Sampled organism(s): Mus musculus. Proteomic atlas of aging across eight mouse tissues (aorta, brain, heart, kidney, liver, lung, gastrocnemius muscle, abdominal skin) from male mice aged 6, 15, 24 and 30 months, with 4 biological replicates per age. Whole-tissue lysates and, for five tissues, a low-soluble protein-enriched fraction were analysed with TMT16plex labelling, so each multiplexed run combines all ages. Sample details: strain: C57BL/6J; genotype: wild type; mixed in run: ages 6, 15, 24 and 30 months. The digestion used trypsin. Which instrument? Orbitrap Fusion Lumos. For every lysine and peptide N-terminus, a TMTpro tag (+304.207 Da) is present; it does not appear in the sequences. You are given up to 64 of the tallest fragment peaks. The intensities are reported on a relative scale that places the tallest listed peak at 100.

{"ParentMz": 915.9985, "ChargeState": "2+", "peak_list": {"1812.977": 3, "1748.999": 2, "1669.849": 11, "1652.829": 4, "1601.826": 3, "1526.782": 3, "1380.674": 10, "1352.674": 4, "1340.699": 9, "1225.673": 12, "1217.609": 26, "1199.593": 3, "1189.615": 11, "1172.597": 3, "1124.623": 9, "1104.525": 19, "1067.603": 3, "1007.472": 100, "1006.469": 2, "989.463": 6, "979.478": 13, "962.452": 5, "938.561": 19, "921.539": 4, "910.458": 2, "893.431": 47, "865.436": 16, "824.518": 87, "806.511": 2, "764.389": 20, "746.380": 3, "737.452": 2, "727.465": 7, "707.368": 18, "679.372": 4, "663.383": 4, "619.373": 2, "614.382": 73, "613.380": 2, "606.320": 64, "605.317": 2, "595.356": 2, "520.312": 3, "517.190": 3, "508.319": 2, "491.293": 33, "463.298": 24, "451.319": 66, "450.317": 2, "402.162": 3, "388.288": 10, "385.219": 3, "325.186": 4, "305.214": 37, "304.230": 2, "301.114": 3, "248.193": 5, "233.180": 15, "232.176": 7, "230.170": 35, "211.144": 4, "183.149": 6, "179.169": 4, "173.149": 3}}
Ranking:
  WDTGENPIYK, secure, 99%
Modified residues: only the fixed ones | Formula: C72[13C]14H129N15[15N]4O24 | Theoretical neutral mass: 1829.9809 Da | Precursor mass error: +0.8 ppm | Bonds covered: 9 of 9 | Order not fixed by the main ion series: none
Assignments:
- int PI-CO, 183.149
- int PI, 211.144
- int GEN, 301.114
- cleaved tag, 305.214
- int NPI, 325.186
- int TGEN, 402.162
- y1, 451.319
- a1, 463.298
- b1, 491.293
- b2, 606.320
- y2, 614.382
- a3, 679.372
- b3, 707.368
- y3, 727.465
- b4-H2O, 746.380
- b4, 764.389
- y4-H2O, 806.511
- y4, 824.518
- a5, 865.436
- b5, 893.431
- y5-NH3, 921.539
- y5, 938.561
- a6, 979.478
- b6-H2O, 989.463
- b6, 1007.472
- y6, 1067.603
- b7, 1104.525
- y7, 1124.623
- a8, 1189.615
- b8-H2O, 1199.593
- b8, 1217.609
- y8, 1225.673
- y9, 1340.699
- a9, 1352.674
- b9, 1380.674